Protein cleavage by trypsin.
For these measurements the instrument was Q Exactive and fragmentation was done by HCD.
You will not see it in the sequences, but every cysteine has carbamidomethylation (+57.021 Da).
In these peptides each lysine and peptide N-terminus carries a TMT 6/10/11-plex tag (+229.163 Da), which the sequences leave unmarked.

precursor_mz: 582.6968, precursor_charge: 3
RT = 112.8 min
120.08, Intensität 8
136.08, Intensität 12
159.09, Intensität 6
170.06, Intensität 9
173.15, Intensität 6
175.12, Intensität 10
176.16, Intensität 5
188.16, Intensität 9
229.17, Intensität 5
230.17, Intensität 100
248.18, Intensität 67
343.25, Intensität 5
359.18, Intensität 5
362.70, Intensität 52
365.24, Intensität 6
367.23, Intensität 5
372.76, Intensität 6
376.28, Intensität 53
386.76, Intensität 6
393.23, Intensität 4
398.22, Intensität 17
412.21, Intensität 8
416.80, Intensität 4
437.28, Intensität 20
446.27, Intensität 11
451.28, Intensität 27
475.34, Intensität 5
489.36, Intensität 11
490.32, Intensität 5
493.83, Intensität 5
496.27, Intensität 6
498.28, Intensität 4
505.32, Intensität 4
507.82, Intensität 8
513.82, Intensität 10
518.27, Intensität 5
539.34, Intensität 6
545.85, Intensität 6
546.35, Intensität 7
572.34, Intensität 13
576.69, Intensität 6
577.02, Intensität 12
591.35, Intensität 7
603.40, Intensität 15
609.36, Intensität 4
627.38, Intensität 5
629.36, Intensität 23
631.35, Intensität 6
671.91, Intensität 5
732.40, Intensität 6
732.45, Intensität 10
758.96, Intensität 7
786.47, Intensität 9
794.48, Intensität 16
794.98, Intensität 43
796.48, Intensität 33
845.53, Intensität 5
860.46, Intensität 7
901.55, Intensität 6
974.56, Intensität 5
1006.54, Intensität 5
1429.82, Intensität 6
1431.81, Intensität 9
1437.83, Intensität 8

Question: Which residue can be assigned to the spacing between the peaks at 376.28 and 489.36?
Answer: For a gap of 113.08, the match is leucine or isoleucine (L/I), with residue mass 113.08.

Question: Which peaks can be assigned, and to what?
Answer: y1 (376.28); y2 (489.36); y3 (603.40); y5 (845.53); y6 (974.56); b3^2+ (386.76); b4 (901.55); b4^2+ (451.28); b5^2+ (507.82); b6^2+ (572.34); b7^2+ (629.36); p-H2O^3+ (576.69); p-NH3^3+ (577.02); cleaved tag (230.17)

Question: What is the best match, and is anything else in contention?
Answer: GKQEIENLK
Estimated confidence: 99%
Runners-up: none

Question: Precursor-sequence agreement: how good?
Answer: The error is +1.7 ppm relative to the theoretical m/z of 582.6958.

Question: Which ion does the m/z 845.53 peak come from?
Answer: The ion y5 accounts for m/z 845.53: the last 5 residues (IENLK), charge 1+.

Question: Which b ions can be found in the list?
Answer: b3, b4, b5, b6 and b7.

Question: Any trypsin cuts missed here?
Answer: The sequence shows 1: after K2.